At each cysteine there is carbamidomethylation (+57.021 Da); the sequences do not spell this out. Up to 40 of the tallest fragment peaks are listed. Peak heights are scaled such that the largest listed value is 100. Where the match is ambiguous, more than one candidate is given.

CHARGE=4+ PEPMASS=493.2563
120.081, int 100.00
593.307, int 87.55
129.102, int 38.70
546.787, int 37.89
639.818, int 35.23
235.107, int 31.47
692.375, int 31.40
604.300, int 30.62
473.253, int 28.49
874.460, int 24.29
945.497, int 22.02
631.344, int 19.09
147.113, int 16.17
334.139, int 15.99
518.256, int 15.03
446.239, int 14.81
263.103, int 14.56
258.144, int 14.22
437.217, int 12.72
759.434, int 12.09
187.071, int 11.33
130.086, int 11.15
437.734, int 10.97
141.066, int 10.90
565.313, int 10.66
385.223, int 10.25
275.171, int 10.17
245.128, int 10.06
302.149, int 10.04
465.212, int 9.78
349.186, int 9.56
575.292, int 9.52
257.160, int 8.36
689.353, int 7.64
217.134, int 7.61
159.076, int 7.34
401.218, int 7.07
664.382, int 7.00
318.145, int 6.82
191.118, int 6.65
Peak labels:
* 147.113 = y1 +K
* 275.171 = y2 +Q
* 518.256 = y4 +NE
* 631.344 = y5 +L
* 759.434 = y6 +K
* 874.460 = y7 +D
* 437.734 = y7++
* 945.497 = y8 +A
* 473.253 = y8++
* 546.787 = y9++ +F
* 604.300 = y10++ +D
* 639.818 = y11++ +A
* 689.353 = y12++ +V
* 349.186 = b3 +KYG
* 446.239 = b4 +P
* 593.307 = b5 +F
* 692.375 = b6 +V
* 129.102 = y1-H2O
* 130.086 = y1-NH3
* 257.160 = y2-H2O
* 258.144 = y2-NH3
* 575.292 = b5-H2O
* 565.313 = a5
* 664.382 = a6
* 159.076 = int. AD-CO
* 187.071 = int. AD
* 217.134 = int. PF-CO
* 235.107 = int. DF-CO
* 245.128 = int. PF
* 263.103 = int. DF
* 302.149 = int. GPF
* 318.145 = int. YGP
* 334.139 = int. ADF
* 401.218 = int. GPFV
* 465.212 = int. YGPF
* 120.081 = immonium F
Peptide: KYGPFVADFADKLNEQK (confidence 0.99)
Modifications: none
Formula: C91H136N22O27
Mass error: +0.8 ppm
Explained intensity: 95%
Backbone bonds with an ion: 13 of 16

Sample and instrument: organism=Homo sapiens. The protease used was trypsin. MS/MS on Q Exactive, fragmentation by HCD.